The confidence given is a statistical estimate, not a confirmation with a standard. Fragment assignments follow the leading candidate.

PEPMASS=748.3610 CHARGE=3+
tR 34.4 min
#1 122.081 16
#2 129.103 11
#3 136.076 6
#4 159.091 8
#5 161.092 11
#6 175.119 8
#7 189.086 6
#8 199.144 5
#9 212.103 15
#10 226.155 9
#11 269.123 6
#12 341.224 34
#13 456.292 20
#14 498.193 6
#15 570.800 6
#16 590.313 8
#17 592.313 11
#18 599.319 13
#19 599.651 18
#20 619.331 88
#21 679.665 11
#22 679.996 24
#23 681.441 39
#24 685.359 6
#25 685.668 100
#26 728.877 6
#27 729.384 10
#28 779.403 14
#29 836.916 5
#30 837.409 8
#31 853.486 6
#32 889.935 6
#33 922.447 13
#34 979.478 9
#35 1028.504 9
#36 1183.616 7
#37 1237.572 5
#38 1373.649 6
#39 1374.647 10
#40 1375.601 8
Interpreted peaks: y20(3+) 685.67; y6 681.44; y6(2+) 341.22; y4 456.29; y15(2+) 779.40; y18(2+) 922.45; y11(2+) 592.31; a2 161.09; y19(2+) 979.48; immonium W 159.09; y1 175.12; y11 1183.62; y8 853.49; int(PNGND) 498.19; y13(2+) 685.36; b2 189.09; int(PNG) 269.12; y14(2+) 728.88; y16(2+) 836.92
Matches:
1. TSPNGNDTSSVSGWGDPKPALR | 0.99
PTMs: none
Elemental formula: C94H147N29O35
Theoretical neutral mass: 2242.0614 Da
Precursor error: -0.1 ppm
Share of listed intensity explained: 52%
Stretches of unproven order: T1-S2, G5-N6, S10-V11, S12-W14, G15-D16, P17-K18, P19-L21

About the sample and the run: Sample from Homo sapiens. Sample conditions: strain: HEK293T; medium: DMEM with 10% fetal calf serum and 2 mM glutamine; method: Q Exactive, HCD, label-free. Digestion was done with trypsin. Fragmentation mode: HCD.